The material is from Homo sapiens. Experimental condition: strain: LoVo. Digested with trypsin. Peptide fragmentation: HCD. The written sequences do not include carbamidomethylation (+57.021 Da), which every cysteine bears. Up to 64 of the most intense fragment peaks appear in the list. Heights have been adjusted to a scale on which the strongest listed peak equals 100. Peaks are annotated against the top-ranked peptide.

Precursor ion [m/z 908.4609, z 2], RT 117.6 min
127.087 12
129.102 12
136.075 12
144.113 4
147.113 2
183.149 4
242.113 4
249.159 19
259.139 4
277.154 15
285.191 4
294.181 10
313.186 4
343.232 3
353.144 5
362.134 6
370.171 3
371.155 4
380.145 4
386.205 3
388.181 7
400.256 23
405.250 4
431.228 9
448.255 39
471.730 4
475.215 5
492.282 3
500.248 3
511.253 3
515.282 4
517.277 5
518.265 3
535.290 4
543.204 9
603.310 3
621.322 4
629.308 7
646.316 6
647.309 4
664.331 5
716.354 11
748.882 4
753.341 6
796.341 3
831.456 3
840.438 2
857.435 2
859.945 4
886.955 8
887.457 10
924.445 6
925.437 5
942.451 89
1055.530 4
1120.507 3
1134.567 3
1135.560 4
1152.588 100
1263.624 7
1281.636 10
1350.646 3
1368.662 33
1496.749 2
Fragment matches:
m/z 147.113: y1
m/z 343.232: y3
m/z 400.256: y4
m/z 515.282: y5
m/z 716.354: y7
m/z 942.451: y9
m/z 471.730: y9++
m/z 1055.530: y10
m/z 1152.588: y11
m/z 1281.636: y12
m/z 1368.662: y13
m/z 1496.749: y14
m/z 748.882: y14++
m/z 448.255: b3
m/z 535.290: b4
m/z 664.331: b5
m/z 129.102: y1-H2O
m/z 924.445: y9-H2O
m/z 1134.567: y11-H2O
m/z 1135.560: y11-NH3
m/z 1263.624: y12-H2O
m/z 1350.646: y13-H2O
m/z 431.228: b3-NH3
m/z 517.277: b4-H2O
m/z 518.265: b4-NH3
m/z 646.316: b5-H2O
m/z 647.309: b5-NH3
m/z 857.435: b7-NH3
m/z 543.204: int. PESND
m/z 136.075: immonium Y
Possible identities:
#1 (+43.01)-YLKSEPIPESNDGPVK [99%]
Calculated monoisotopic mass: 1814.9050 Da; Intensity explained: 69%; Protein: Protein disulfide-isomerase A3 (PDIA3, P30101); Position in protein: 364-379; Order taken from the database: Y1-L2, P8-E9, S10-N11, P14-V15